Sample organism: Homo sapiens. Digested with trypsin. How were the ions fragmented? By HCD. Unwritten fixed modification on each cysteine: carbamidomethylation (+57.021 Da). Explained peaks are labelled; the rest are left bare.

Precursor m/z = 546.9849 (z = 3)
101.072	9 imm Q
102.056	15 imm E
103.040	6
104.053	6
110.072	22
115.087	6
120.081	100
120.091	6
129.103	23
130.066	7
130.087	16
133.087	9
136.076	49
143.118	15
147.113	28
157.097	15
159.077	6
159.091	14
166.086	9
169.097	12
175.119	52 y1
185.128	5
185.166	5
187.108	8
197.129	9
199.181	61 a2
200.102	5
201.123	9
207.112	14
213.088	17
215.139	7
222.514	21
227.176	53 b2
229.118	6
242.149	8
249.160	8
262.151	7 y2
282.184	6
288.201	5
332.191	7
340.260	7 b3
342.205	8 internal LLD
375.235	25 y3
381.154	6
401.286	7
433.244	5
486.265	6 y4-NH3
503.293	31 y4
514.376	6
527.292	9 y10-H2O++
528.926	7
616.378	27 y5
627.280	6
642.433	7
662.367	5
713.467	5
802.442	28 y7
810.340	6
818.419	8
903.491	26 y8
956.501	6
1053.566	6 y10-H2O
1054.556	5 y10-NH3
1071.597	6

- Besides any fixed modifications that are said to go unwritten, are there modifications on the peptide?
  No, none.

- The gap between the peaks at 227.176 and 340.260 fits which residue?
  That is a gap of 113.084, so it matches leucine or isoleucine (L/I) (residue mass 113.084).

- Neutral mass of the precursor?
  Using (m/z − 1.00728) × 3, the mass is 1637.933 Da.

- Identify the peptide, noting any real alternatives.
  LLLLDPATGELQLSR
Est. probability: 99%
Other possibilities: none found

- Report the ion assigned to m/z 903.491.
  Identity of m/z 903.491: y8 - the last 8 residues (TGELQLSR), charge 1+.

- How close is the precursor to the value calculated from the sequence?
  Calc. m/z 546.9857, error -1.4 ppm.

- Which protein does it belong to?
  Cadherin EGF LAG seven-pass G-type receptor 1 (CELSR1, Q9NYQ6), residues 1150 to 1164.